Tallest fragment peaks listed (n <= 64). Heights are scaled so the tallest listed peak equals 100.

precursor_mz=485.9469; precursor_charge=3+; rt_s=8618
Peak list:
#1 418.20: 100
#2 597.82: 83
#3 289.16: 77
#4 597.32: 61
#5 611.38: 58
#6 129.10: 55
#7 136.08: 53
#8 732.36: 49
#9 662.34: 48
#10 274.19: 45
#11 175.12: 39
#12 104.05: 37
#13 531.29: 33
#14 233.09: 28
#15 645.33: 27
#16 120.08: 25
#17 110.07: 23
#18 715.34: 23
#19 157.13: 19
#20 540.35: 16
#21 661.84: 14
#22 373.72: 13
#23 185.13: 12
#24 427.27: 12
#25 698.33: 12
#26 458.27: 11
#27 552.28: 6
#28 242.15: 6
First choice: GKGLAIALSNLEGGR
Est. probability: 99%
Modified residues: none | Intensity explained: 48% | Taxon: Pseudomonas putida | Observed mass: 1454.819 Da | Residues whose order the peaks leave open: G1-A5
Annotated peaks: {"157.13": "int(LA-CO)", "175.12": "y1", "185.13": "int(LA)", "242.15": "int(GLA)", "289.16": "y3", "418.20": "y4", "427.27": "b5", "531.29": "y5", "540.35": "b6", "611.38": "b7", "645.33": "y6", "715.34": "y7-NH3", "732.36": "y7"}

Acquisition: Origin (species): Pseudomonas putida KT2440. The digestion used trypsin. The measurements were made on LTQ Orbitrap XL.